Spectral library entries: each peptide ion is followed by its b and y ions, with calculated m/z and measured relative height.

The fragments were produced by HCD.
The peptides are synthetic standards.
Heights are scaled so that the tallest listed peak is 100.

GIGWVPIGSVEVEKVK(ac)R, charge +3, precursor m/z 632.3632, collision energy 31
1382.80 | 6 (y12); 1285.75 | 3 (y11); 1172.66 | 15 (y10); 1115.64 | 3 (y9); 1028.61 | 4 (y8)
929.54 | 10 (y7); 862.99 | 3 (y15^2); 800.50 | 5 (y6); 741.44 | 25 (y13^2); 701.43 | 5 (y5)
691.90 | 100 (y12^2); 643.38 | 8 (y11^2); 586.84 | 16 (y10^2); 572.39 | 4 (y4); 558.32 | 2 (y9^2)
513.28 | 4 (b5); 444.29 | 2 (y3); 414.21 | 5 (b4); 228.13 | 2 (b3); 175.12 | 2 (y1)
171.11 | 4 (b2)

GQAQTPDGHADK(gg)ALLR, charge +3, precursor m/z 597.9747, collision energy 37
1407.73 | 3 (y12); 1306.69 | 35 (y11); 1209.63 | 18 (y10); 1094.61 | 35 (y9); 1037.59 | 16 (y8)
900.53 | 92 (y7); 829.49 | 51 (y6); 803.92 | 6 (y14^2); 714.46 | 50 (y5); 704.37 | 41 (y12^2)
653.85 | 100 (y11^2); 605.32 | 23 (y10^2); 547.81 | 42 (y9^2); 519.30 | 31 (y8^2); 472.32 | 21 (y4)
401.29 | 10 (y3); 288.20 | 13 (y2); 257.12 | 23 (b3); 186.09 | 89 (b2); 175.12 | 32 (y1)

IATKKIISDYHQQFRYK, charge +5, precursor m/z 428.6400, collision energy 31
1371.64 | 3 (y10); 1006.52 | 6 (y7); 869.46 | 29 (y6); 863.46 | 12 (y13^2); 799.41 | 15 (y12^2)
742.87 | 29 (y11^2); 741.40 | 26 (y5); 686.33 | 85 (y10^2); 655.45 | 3 (b6); 652.35 | 12 (y15^3)
642.81 | 26 (y9^2); 618.67 | 12 (y14^3); 613.35 | 25 (y4); 585.30 | 54 (y8^2); 575.97 | 8 (y13^3)
542.37 | 17 (b5); 533.28 | 9 (y12^3); 503.76 | 57 (y7^2); 466.28 | 12 (y3); 457.89 | 6 (y10^3)
435.24 | 11 (y6^2); 428.29 | 100 (b8^2); 414.27 | 3 (b4); 390.53 | 26 (y8^3); 336.18 | 14 (y7^3)
328.23 | 5 (b6^2); 310.18 | 14 (y2); 307.18 | 3 (y4^2); 271.69 | 5 (b5^2); 185.13 | 15 (b2)
147.11 | 42 (y1)

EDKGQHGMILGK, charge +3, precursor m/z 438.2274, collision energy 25
996.46 | 6 (b9); 940.50 | 3 (y9); 755.42 | 9 (y7); 618.36 | 100 (y6); 592.32 | 12 (y11^2)
583.78 | 32 (b11^2); 561.34 | 26 (y5); 555.27 | 3 (b10^2); 534.80 | 51 (y10^2); 498.73 | 13 (b9^2)
470.76 | 60 (y9^2); 442.19 | 7 (b8^2); 430.30 | 34 (y4); 378.22 | 43 (y7^2); 376.67 | 10 (b7^2)
348.16 | 11 (b6^2); 317.22 | 29 (y3); 245.08 | 7 (b2); 204.13 | 44 (y2); 147.11 | 41 (y1)

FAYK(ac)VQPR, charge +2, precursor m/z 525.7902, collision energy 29
903.50 | 23 (y7); 832.47 | 100 (y6); 779.41 | 2 (b6); 669.40 | 64 (y5); 651.35 | 5 (b5)
552.28 | 11 (b4); 499.30 | 95 (y4); 452.26 | 9 (y7^2); 416.74 | 78 (y6^2); 400.23 | 39 (y3)
382.18 | 5 (b3); 335.21 | 9 (y5^2); 272.17 | 39 (y2); 219.11 | 39 (b2); 175.12 | 6 (y1)

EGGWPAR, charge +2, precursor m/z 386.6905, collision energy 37
643.33 | 6 (y6); 586.31 | 7 (y5); 529.29 | 4 (y4); 343.21 | 100 (y3); 246.16 | 18 (y2)
187.07 | 1 (b2); 175.12 | 56 (y1)

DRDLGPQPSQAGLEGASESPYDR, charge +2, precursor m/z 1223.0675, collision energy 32
1223.55 | 100 (y11); 1165.56 | 6 (b11); 981.43 | 2 (y9); 637.29 | 3 (y5); 387.16 | 3 (b3)
175.12 | 6 (y1)

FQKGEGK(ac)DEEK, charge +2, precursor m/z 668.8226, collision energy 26
1190.53 | 10 (b10); 1061.51 | 86 (y9); 933.42 | 100 (y8); 932.45 | 13 (b8); 876.39 | 10 (y7)
817.42 | 4 (b7); 747.35 | 25 (y6); 690.33 | 3 (y5); 595.29 | 20 (y10^2); 590.29 | 12 (b5)
531.26 | 99 (y9^2); 520.22 | 7 (y4); 461.25 | 6 (b4); 405.20 | 11 (y3); 404.23 | 8 (b3)
276.13 | 67 (b2); 147.11 | 8 (y1)

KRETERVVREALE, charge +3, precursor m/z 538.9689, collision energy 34
665.85 | 20 (y11^2); 486.29 | 40 (y8^2); 400.72 | 20 (b6^2); 148.06 | 100 (y1)

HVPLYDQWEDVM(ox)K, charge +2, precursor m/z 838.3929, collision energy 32
1439.65 | 37 (y11); 1382.64 | 1 (b11); 1342.60 | 2 (y10); 1283.57 | 3 (b10); 1229.51 | 7 (y9)
1066.45 | 5 (y8); 951.42 | 3 (y7); 853.42 | 2 (b7); 823.37 | 5 (y6); 720.33 | 6 (y11^2)
637.29 | 4 (y5); 508.24 | 4 (y4); 447.27 | 1 (b4); 393.22 | 5 (y3); 294.15 | 7 (y2)
237.13 | 100 (b2); 147.11 | 2 (y1)

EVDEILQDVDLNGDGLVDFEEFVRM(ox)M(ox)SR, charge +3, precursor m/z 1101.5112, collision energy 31
1383.66 | 11 (b12); 1363.61 | 7 (y10); 1359.13 | 20 (y23^2); 1302.59 | 21 (y22^2); 1238.56 | 40 (y21^2)
1181.05 | 28 (y20^2); 1131.51 | 27 (y19^2); 1074.00 | 25 (y18^2); 1017.46 | 16 (y17^2); 960.43 | 17 (y16^2)
942.44 | 10 (b8); 931.92 | 4 (y15^2); 874.41 | 55 (y14^2); 811.39 | 8 (y6); 699.36 | 13 (b6)
682.31 | 25 (y10^2); 586.27 | 37 (b5); 544.25 | 5 (y8^2); 473.19 | 100 (b4); 344.15 | 36 (b3)
262.15 | 6 (y2); 229.12 | 18 (b2); 175.12 | 19 (y1)

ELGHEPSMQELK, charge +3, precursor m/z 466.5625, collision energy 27
961.47 | 10 (y8); 832.42 | 35 (y7); 735.37 | 35 (y6); 648.34 | 89 (y5); 634.82 | 8 (y11^2)
578.28 | 48 (y10^2); 566.26 | 4 (b5); 517.30 | 100 (y4); 437.21 | 10 (b4); 416.72 | 12 (y7^2)
389.24 | 20 (y3); 324.67 | 20 (y5^2); 300.16 | 4 (b3); 260.20 | 46 (y2); 259.15 | 4 (y4^2)
243.13 | 5 (b2); 147.11 | 37 (y1)

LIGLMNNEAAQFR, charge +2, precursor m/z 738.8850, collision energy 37
1363.68 | 3 (y12); 1250.59 | 94 (y11); 1193.57 | 10 (y10); 1080.49 | 92 (y9); 949.45 | 91 (y8)
835.41 | 41 (y7); 721.36 | 33 (y6); 592.32 | 70 (y5); 521.28 | 34 (y4); 450.25 | 17 (y3)
397.28 | 5 (b4); 322.19 | 18 (y2); 284.20 | 100 (b3); 227.18 | 50 (b2); 175.12 | 25 (y1)